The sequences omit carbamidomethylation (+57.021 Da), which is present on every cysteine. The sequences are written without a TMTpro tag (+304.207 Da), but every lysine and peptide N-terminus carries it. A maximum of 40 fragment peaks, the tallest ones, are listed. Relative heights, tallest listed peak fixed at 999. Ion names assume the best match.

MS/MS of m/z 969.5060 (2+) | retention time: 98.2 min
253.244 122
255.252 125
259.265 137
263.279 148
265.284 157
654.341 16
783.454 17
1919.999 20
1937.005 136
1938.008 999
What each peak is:
b3+: 654.34
y5+: 783.45
prec+: 1938.01
Likeliest peptide: YADEVSADGGAFK
Certainty: 0.60

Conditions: Sample species: Cricetulus griseus. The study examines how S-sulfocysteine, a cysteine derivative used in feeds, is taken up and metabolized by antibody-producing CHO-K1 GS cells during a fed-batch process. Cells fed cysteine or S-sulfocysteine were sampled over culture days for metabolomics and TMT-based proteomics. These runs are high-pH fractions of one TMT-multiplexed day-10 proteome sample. Conditions of this sample: run type: fraction series; strain: CHO-K1 GS; material: cells; extract: tryptic peptides, high pH reversed-phase fraction; fraction: fraction 2. Digestion was done with trypsin. Tandem mass spectra were obtained on timsTOF Pro.